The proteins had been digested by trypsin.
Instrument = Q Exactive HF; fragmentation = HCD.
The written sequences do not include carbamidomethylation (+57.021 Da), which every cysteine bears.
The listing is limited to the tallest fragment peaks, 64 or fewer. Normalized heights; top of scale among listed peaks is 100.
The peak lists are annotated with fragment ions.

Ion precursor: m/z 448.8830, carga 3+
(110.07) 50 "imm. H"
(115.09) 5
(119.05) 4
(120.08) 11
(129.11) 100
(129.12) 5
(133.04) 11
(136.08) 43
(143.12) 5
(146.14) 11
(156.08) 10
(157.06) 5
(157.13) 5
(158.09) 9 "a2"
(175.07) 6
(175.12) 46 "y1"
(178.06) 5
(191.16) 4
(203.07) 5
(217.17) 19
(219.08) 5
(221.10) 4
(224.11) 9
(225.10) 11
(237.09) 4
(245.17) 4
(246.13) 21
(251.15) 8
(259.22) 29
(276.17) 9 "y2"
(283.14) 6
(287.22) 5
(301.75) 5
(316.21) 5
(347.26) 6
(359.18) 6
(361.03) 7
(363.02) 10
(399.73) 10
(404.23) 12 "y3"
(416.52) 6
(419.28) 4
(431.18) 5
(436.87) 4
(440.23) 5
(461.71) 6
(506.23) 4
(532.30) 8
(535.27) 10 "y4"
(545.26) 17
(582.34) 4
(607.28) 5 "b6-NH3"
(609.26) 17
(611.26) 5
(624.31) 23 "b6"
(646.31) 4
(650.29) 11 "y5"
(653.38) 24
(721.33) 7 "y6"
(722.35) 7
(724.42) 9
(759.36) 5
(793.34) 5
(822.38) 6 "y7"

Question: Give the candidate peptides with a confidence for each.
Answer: QGLSHTADMQTR
Confidence: very high

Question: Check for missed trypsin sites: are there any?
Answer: Missed cleavages: none.

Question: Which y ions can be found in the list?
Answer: y1, y2, y3, y4, y5, y6 and y7.